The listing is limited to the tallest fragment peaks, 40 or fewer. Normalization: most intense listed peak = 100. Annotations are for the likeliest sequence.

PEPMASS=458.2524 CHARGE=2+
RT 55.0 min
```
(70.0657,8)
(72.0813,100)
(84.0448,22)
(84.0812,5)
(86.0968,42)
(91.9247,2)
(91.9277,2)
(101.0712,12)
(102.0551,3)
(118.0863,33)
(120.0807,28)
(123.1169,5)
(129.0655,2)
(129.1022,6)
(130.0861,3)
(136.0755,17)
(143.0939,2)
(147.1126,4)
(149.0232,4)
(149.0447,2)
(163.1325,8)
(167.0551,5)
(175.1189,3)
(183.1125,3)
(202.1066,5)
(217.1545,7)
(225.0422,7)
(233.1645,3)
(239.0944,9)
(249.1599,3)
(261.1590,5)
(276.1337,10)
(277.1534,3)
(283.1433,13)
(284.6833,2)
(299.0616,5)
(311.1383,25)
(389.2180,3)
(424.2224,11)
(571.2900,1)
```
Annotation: 118.0863 y1; 217.1545 y2; 311.1383 b2; 424.2224 b3; 571.2900 b4; 283.1433 a2; 233.1645 int(IF-CO); 249.1599 int(YI-CO); 261.1590 int(IF); 276.1337 int(FQ); 277.1534 int(YI); 389.2180 int(IFQ); 72.0813 Imm-V; 84.0448 Imm-Q-NH3; 86.0968 Imm-L/I; 101.0712 Imm-Q; 120.0807 Imm-F; 136.0755 Imm-Y
Candidate: FYIFQVV
Certainty: probable
Molecular formula: C48H66N8O10
Precursor mass error: +0.1 ppm
Intensity explained: 79%
Backbone bonds with an ion: 5 of 6
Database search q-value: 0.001
Order not shown by the fragments: F1-Y2

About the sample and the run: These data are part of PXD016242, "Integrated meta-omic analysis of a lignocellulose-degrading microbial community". Recorded for this sample: organism: SEM1b microbial consortium (Ruminiclostridium thermocellum, Coprothermobacter proteolyticus, Methanothermobacter thermautotrophicus and others); material: cells from culture; medium: spruce cellulose medium; time: 18 h. The digesting enzyme was trypsin. MS2 spectra: HCD, acquired on Q Exactive.